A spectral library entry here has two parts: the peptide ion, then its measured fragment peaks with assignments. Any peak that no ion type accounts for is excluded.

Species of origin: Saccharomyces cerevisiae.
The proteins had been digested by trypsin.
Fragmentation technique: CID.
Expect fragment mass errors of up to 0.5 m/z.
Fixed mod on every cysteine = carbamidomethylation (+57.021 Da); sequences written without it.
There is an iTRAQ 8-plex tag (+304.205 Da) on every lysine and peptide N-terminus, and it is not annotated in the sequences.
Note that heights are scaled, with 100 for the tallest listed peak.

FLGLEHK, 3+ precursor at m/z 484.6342
294.77 100 y2^2
359.25 11 y3^2 or b4-18^2
415.93 8 y4^2
423.87 3 b5-18^2
444.32 5 y5^2
451.23 66 y1
478.75 42 parent-18^3
501.48 45 b6^2
565.18 7 b2
588.46 38 y2
622.31 21 b3
623.35 8 b3 iso1
717.20 3 y3
735.38 26 b4
736.54 10 b4 iso1
864.38 42 b5
865.46 23 b5 iso1
Confidence in the match: 0.99